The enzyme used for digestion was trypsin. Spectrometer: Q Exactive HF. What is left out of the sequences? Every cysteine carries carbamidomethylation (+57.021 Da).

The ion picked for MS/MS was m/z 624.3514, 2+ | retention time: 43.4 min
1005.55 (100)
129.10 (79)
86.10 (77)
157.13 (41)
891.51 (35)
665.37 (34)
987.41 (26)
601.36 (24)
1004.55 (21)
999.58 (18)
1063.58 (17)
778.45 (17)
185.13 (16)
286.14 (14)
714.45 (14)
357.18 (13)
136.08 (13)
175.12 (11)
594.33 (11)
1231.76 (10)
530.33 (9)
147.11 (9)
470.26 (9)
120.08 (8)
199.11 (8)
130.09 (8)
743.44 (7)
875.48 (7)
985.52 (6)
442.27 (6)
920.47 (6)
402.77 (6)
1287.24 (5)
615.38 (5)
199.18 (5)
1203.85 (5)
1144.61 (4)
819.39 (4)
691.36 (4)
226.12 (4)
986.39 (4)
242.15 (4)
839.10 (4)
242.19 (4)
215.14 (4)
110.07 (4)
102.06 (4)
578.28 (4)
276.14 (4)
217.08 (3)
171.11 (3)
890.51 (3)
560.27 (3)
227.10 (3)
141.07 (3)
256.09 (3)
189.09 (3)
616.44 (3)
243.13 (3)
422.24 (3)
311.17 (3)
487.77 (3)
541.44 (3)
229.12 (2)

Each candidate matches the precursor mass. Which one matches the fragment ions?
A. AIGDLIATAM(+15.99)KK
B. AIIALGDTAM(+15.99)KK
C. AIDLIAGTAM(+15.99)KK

The answer is AIGDLIATAM(+15.99)KK, option A. Count of matched b and y ions: 10 for A, 5 for B and 5 for C.

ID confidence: 99%
Peak labels:
86.10: Imm-L/I
129.10: y1-H2O
130.09: y1-NH3
147.11: y1
157.13: a2
185.13: b2
242.15: b3
286.14: IGD internal
357.18: b4
422.24: y3
442.27: a5
470.26: b5
530.33: y5-CH4SO
594.33: y5
665.37: y6
714.45: y7-CH4SO
778.45: y7
999.58: y10-CH4SO
1063.58: y10